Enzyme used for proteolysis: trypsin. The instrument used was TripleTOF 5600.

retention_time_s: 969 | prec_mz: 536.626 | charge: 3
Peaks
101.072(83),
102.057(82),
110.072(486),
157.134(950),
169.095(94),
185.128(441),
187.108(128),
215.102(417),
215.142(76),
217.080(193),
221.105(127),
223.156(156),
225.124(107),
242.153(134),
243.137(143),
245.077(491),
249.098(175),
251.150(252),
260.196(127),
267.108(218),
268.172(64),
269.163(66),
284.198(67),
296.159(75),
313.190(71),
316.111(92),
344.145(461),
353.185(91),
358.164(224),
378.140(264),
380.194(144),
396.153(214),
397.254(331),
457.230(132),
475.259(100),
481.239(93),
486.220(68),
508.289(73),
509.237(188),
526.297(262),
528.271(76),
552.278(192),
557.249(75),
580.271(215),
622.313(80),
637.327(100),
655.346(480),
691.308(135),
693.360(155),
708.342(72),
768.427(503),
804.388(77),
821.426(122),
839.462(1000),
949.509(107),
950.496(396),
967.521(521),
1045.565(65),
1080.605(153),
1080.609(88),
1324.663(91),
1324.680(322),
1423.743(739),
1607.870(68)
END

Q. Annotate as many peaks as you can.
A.
  260.20 y2 +LK
  397.25 y3 +H
  526.30 y4 +E
  655.35 y5 +E
  768.43 y6 +L
  839.46 y7 +A
  967.52 y8 +Q
  1080.61 y9 +L
  1324.68 y11 +DE
  1423.74 y12 +V
  185.13 b2 +AL
  284.20 b3 +V
  528.27 b5 +DE
  508.29 y4-H2O
  637.33 y5-H2O
  949.51 y8-H2O
  950.50 y8-NH3
  475.26 y8-H2O++
  157.13 a2
  1607.87 precursor
  187.11 internal VD-CO
  215.10 internal VD
  217.08 internal DE-CO
  223.16 internal HL-CO
  245.08 internal DE
  249.10 internal EH-H2O
  251.15 internal HL
  267.11 internal EH
  344.15 internal VDE
  358.16 internal DEL
  378.14 internal EEH-H2O
  380.19 internal EHL
  396.15 internal EEH
  457.23 internal LVDE
  486.22 internal DELQ
  509.24 internal LEEH
  101.07 imm(Q)
  102.06 imm(E)
  110.07 imm(H)

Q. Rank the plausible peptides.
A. ALVDELQALEEHLK, 99%

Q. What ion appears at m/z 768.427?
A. m/z 768.427 represents y6, namely the last 6 residues (LEEHLK), charge 1+.

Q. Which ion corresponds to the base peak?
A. What appears at m/z 839.462 is y7, namely the last 7 residues (ALEEHLK), charge 1+.